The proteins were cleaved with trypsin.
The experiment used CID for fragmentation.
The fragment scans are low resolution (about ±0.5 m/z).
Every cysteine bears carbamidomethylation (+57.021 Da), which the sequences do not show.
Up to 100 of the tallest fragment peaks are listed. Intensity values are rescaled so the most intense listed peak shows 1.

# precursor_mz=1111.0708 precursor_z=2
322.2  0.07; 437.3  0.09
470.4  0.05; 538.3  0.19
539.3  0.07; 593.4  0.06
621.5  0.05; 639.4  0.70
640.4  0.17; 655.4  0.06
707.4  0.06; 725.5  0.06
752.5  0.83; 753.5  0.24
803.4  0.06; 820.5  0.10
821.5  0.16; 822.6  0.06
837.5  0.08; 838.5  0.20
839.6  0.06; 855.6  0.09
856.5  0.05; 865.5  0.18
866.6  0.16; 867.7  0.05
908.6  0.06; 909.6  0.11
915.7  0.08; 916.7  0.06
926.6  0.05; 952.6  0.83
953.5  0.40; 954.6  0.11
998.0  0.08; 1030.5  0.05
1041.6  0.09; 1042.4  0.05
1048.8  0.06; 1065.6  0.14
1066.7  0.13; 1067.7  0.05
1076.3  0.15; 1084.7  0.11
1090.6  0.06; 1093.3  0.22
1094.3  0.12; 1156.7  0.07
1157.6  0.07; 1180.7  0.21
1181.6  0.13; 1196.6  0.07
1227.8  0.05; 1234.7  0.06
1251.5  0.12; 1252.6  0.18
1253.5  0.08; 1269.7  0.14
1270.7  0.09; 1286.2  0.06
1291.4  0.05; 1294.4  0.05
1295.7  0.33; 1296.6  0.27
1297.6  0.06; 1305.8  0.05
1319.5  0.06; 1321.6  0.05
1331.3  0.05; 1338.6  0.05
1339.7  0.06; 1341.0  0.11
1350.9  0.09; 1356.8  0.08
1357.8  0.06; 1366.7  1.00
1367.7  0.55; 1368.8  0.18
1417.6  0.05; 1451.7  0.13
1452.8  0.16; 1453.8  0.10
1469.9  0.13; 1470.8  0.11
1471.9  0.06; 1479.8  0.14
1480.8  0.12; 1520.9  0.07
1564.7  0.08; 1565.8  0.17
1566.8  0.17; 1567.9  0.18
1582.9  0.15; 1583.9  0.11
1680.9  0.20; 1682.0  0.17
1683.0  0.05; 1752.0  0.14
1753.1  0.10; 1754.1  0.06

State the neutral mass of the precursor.
2220.127 Da, from (m/z − 1.00728) × 2.

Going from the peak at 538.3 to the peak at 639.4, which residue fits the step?
That is a gap of 101.1, so it matches threonine (T) (residue mass 101.0).

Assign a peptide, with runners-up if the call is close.
LNELANSIADDISLLTTDFR
Estimated confidence: 0.99
Close rivals: n/a

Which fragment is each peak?
  322.2 y(2)+
  437.3 y(3)+
  470.4 b(4)+
  538.3 y(4)+
  539.3 y(4)+ isotope
  621.5 y(5)-H2O+
  639.4 y(5)+
  640.4 y(5)+ isotope
  655.4 b(6)+
  725.5 b(7)-NH3+
  752.5 y(6)+
  753.5 y(6)+ isotope
  837.5 b(8)-H2O+
  838.5 b(8)-NH3+
  839.6 b(8)-NH3+ isotope
  855.6 b(8)+
  856.5 b(8)+ isotope
  865.5 y(7)+
  908.6 b(9)-H2O+
  909.6 b(9)-NH3+
  926.6 b(9)+
  952.6 y(8)+
  953.5 y(8)+ isotope
  1041.6 b(10)+
  1042.4 b(10)+ isotope
  1065.6 y(9)+
  1156.7 b(11)+
  1180.7 y(10)+
  1181.6 y(10)+ isotope
  1269.7 b(12)+
  1270.7 b(12)+ isotope
  1295.7 y(11)+
  1296.6 y(11)+ isotope
  1339.7 b(13)-NH3+
  1356.8 b(13)+
  1357.8 b(13)+ isotope
  1366.7 y(12)+
  1367.7 y(12)+ isotope
  1451.7 b(14)-H2O+
  1452.8 b(14)-NH3+
  1453.8 b(14)-NH3+ isotope
  1469.9 b(14)+
  1470.8 b(14)+ isotope
  1479.8 y(13)+
  1480.8 y(13)+ isotope
  1565.8 b(15)-NH3+
  1566.8 y(14)+
  1567.9 y(14)+ isotope
  1582.9 b(15)+
  1583.9 b(15)+ isotope
  1680.9 y(15)+
  1682.0 y(15)+ isotope
  1752.0 y(16)+
  1753.1 y(16)+ isotope

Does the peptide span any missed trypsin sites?
Zero missed sites.

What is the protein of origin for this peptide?
Integrin beta (A0A8W8K5D0), residues 146 to 165; number of other genes with the same peptide: 1.

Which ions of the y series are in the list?
y2, y3, y4, y5, y6, y7, y8, y9, y10, y11, y12, y13, y14, y15 and y16.

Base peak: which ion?
The ion y(12)+ accounts for m/z 1366.7: the last 12 residues (ADDISLLTTDFR), charge 1+.